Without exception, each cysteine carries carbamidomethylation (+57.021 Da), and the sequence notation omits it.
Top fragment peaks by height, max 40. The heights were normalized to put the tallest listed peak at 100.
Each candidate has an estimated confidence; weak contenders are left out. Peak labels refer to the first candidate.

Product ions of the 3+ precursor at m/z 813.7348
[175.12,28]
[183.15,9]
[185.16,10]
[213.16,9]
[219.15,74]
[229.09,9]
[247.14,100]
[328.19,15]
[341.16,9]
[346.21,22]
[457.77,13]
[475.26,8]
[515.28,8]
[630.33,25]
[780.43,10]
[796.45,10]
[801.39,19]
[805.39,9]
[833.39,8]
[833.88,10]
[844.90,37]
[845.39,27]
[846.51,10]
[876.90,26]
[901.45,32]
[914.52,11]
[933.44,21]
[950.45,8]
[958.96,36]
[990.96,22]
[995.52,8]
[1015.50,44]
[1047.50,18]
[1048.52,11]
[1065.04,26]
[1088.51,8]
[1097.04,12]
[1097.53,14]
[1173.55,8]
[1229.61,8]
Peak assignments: 175.12 [y1], 914.52 [y7], 457.77 [y7^2], 515.28 [y8^2], 630.33 [y10^2], 833.39 [y14^2], 876.90 [y15^2], 933.44 [y16^2], 990.96 [y17^2], 1047.50 [y18^2], 1097.04 [y19^2], 247.14 [b2], 346.21 [b3], 801.39 [y14-CH4SO^2], 844.90 [y15-CH4SO^2], 901.45 [y16-CH4SO^2], 958.96 [y17-CH4SO^2], 1015.50 [y18-CH4SO^2], 1065.04 [y19-CH4SO^2], 1088.51 [y19-NH3^2], 219.15 [a2], 185.16 [VL-CO internal], 213.16 [VL internal], 328.19 [VLD internal], 475.26 [FVLD internal]
Proposed sequence: VFVLDISGSM[Oxidation]N[Deamidated]TEDRIGHLYR, high
Mods: oxidation on M10 and deamidation on N11
Monoisotopic mass: 2438.1900 Da
Error: -3.0 ppm
Backbone bonds with an ion: 10 of 20
From protein: VWFA domain-containing protein (DPMN_143807, A0A9D4JKC9)
Organism: Dreissena polymorpha
Precursor neutral mass: 2438.183 Da

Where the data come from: The sample under study is from Dreissena polymorpha. Digestion of the proteins employed trypsin. Tandem mass spectra were obtained on Q Exactive.